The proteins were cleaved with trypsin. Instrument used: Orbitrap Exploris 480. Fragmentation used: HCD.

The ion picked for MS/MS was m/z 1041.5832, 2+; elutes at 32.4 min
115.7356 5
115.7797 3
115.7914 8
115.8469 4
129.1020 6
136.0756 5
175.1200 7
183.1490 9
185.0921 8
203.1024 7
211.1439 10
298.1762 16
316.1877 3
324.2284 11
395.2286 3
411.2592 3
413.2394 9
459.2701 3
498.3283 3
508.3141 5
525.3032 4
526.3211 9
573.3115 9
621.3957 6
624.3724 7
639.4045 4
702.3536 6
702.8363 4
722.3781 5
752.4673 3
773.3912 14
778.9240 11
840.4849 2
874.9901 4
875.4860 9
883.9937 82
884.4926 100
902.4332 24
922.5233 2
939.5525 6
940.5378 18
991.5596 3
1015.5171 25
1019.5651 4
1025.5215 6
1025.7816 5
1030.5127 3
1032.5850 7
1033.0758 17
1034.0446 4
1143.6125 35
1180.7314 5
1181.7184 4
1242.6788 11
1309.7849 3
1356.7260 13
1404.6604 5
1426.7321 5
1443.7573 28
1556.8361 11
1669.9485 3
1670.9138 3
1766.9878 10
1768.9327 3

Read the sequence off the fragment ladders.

Taking the precursor at m/z 1041.5832 with its charge of 2+, we get a neutral mass of 2081.152 Da.

y series from the C-terminal end, starting value H2O + H+ (19.018):
y1 175.1200: +156.1022 = R
y(n) 459.2701: +284.1501 = tentatively Q + R, order unknown
y(n) 573.3115: +114.0414 = N
y(n) 702.3536: +129.0421 = E
y(n) 773.3912: +71.0376 = A
y(n) 902.4332: +129.0420 = E
y(n) 1015.5171: +113.0839 = L/I
y(n) 1143.6125: +128.0954 = K
y(n) 1242.6788: +99.0663 = V
y(n) 1356.7260: +114.0472 = N
y(n) 1443.7573: +87.0313 = S
y(n) 1556.8361: +113.0788 = L/I
y(n) 1766.9878: +210.1517 = tentatively L/I + P, order unknown
Going from the last y ion to the whole peptide (MH+): 315.17 = an unresolved gap

Stepping through the b ions from the N-terminus, beginning from a proton (1.007):
b2 203.1024: +202.0951 = tentatively A + M, or C + V, or T + T, order unknown
b3 316.1877: +113.0853 = L/I
b4 413.2394: +97.0517 = P
b5 526.3211: +113.0817 = L/I
b6 639.4045: +113.0834 = L/I
b8 840.4849: +201.0804 = tentatively N + S, order unknown
b9 939.5525: +99.0676 = V
b11 1180.7314: +241.1789 = tentatively K + L/I, order unknown
b12 1309.7849: +129.0535 = E

Together the steps give <gap 202.0951>LPLLSNVKLEAEN<gap 284.1501>R, with each open stretch written as its mass. Mass does not tell L from I, so L stands for either.

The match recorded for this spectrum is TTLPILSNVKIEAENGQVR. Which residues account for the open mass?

TT accounts for the 202.0951 gap (calc. 202.095).
GQV accounts for the 284.1501 gap (calc. 284.148).
The whole peptide comes to 2081.148 Da, against 2081.152 measured.

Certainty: secure, 99%
Peak labels: 175.12 [y1], 183.15 [internal-LP-CO], 185.09 [b2-H2O], 203.10 [b2], 211.14 [internal-LP], 298.18 [b3-H2O], 316.19 [b3], 324.23 [internal-LPI], 395.23 [b4-H2O], 411.26 [internal-PILS], 413.24 [b4], 459.27 [y4], 498.33 [a5], 508.31 [b5-H2O], 525.30 [internal-PILSN], 526.32 [b5], 573.31 [y5], 621.40 [b6-H2O], 624.37 [internal-PILSNV], 639.40 [b6], 702.35 [y6], 722.38 [y13^2+], 773.39 [y7], 778.92 [y14^2+], 840.48 [b8], 874.99 [y16-H2O^2+], 875.49 [y16-NH3^2+], 883.99 [y16^2+], 884.49 [y16^2+ isotope], 902.43 [y8], 922.52 [b9-NH3], 939.55 [b9], 940.54 [y17^2+], 1015.52 [y9], 1032.59 [p-H2O^2+], 1033.08 [p-NH3^2+], 1143.61 [y10], 1180.73 [b11], 1242.68 [y11], 1309.78 [b12], 1356.73 [y12], 1426.73 [y13-NH3], 1443.76 [y13], 1556.84 [y14], 1766.99 [y16]